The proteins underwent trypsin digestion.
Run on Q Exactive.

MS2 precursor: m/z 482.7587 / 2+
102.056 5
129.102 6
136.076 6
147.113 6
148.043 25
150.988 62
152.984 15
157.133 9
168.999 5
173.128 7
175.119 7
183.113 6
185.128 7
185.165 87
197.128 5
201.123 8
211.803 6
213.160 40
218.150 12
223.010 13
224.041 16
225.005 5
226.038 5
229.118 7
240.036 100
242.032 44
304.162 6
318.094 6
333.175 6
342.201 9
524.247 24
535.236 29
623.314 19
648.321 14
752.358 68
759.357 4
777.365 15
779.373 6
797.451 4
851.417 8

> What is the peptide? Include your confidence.
LVEVGYER
How sure: near certain, 99%

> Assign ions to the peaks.
175.12 y1+ +R, 304.16 y2+ +E, 524.25 y4+ +GY, 623.31 y5+ +V, 752.36 y6+ +E, 851.42 y7+ +V, 213.16 b2+ +LV, 342.20 b3+ +E, 185.17 a2+, 102.06 E immonium, 136.08 Y immonium

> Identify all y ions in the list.
y1, y2, y4, y5, y6 and y7.